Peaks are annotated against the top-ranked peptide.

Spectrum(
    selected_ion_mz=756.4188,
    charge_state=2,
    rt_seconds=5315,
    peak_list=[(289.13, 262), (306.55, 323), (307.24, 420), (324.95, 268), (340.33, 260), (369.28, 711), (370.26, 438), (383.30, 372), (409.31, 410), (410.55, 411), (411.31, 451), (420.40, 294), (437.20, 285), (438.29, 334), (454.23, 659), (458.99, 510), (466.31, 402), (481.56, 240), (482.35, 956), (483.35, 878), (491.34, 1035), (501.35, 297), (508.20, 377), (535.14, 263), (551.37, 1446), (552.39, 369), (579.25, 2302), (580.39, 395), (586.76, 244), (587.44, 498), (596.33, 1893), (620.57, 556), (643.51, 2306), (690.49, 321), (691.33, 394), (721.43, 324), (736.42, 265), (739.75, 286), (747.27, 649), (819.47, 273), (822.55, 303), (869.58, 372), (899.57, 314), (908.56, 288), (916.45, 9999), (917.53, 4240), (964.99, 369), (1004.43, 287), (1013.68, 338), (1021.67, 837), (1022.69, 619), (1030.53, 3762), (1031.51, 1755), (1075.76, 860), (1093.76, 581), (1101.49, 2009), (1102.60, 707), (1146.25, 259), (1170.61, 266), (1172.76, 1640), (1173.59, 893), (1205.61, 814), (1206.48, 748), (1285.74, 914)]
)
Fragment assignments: y8 at 916.45, y8 M+1 at 917.53, y9 at 1030.53, y12++ at 643.51, b6-NH3 at 579.25, y10 at 1101.49, b6 at 596.33, y9 M+1 at 1031.51, y11 at 1172.76, y10++ at 551.37, y4 at 491.34, b5 at 482.35, y12 at 1285.74, y11 M+1 at 1173.59, b11-NH3 at 1075.76, b10 at 1021.67, b12 at 1205.61, b12 M+1 at 1206.48, y10 M+1 at 1102.60, a5 at 454.23, b10 M+1 at 1022.69, b4 at 411.31, y2 at 307.24, b6-NH3 M+1 at 580.39, a4 at 383.30, y6 at 690.49, b8 at 822.55, y3 at 420.40, y7 at 819.47, y2-H2O at 289.13, b3 at 340.33
Rank 1: LILAANPEAQALC(+57.02)K (confidence 0.99)
PTMs: carbamidomethylation on C13
Monoisotopic mass: 1510.8177 Da
Mass error: +3.5 ppm
Intensity explained: 77%
Backbone bonds with an ion: 10 of 13
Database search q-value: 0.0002
Protein match: Galectin-3-binding protein (CANT1, A0A8C0RWJ2)
Observed mass: 1510.823 Da

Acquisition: Derived from Canis lupus familiaris. Experimental condition: strain: MDCK; material: extracellular vesicles from conditioned medium; medium: MEM with 5% exosome-depleted FBS; extract: ultracentrifugation pellet, tryptic digest. Protease for the digest: trypsin. Note that the instrument was LTQ Orbitrap Elite. The fragment scans are low resolution (about ±0.5 m/z).